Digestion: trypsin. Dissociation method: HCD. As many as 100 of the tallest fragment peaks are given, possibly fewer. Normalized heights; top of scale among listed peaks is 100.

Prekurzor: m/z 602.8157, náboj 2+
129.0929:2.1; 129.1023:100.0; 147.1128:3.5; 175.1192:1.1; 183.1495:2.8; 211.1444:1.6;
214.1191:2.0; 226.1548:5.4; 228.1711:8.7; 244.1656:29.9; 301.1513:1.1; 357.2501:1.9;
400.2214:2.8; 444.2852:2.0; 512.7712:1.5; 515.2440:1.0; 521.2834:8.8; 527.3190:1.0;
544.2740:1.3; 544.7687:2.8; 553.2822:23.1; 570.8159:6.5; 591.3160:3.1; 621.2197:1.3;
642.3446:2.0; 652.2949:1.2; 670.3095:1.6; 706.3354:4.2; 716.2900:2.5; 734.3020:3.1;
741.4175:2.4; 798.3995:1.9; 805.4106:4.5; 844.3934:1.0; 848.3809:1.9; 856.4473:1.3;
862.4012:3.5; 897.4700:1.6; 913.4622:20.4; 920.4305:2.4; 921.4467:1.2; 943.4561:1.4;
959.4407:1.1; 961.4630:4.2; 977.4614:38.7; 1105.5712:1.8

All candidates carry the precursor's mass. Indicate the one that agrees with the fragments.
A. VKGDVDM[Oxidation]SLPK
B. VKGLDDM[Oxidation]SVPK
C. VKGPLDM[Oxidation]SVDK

Candidate A.

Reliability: 98%
Assignments:
129.1023	y(1)-H2O
147.1128	y(1)
211.1444	b(2)-NH3
226.1548	y(2)-H2O
228.1711	b(2)
244.1656	y(2)
301.1513	int KGD
357.2501	y(3)
400.2214	b(4)
444.2852	y(4)
521.2834	y(10)-CH4SO 2+
527.3190	y(5)-CH4SO
544.2740	y(10)-H2O 2+
544.7687	y(10)-NH3 2+
553.2822	y(10) 2+
570.8159	p-CH4SO 2+
591.3160	y(5)
642.3446	y(6)-CH4SO
706.3354	y(6)
741.4175	y(7)-CH4SO
805.4106	y(7)
848.3809	b(8)
856.4473	y(8)-CH4SO
897.4700	b(9)-CH4SO
913.4622	y(9)-CH4SO
920.4305	y(8)
943.4561	b(9)-H2O
959.4407	y(9)-H2O
961.4630	b(9)
977.4614	y(9)
1105.5712	y(10)